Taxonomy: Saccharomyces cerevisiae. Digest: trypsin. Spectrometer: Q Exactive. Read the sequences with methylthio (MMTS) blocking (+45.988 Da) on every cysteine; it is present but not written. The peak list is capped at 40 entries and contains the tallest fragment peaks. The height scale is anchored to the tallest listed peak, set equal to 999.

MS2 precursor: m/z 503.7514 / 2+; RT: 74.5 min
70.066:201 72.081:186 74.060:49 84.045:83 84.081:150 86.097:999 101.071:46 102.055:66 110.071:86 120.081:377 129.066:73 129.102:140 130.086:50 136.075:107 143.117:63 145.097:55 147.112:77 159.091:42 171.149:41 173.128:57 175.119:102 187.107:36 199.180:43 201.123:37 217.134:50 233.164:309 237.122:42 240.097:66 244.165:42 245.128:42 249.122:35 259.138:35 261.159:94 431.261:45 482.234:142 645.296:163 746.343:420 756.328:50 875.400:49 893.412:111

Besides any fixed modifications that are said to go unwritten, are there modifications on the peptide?
No.

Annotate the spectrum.
y_1 = 175.12, y_4 = 482.23, y_5 = 645.30, y_6 = 746.34, y_7 = 893.41, b_2 = 261.16, y_7-H2O = 875.40, a_2 = 233.16, int FT = 249.12, immonium T = 74.06, immonium L/I = 86.10, immonium F = 120.08, immonium Y = 136.08

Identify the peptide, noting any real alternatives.
IFTYGSYR (prob. 0.99)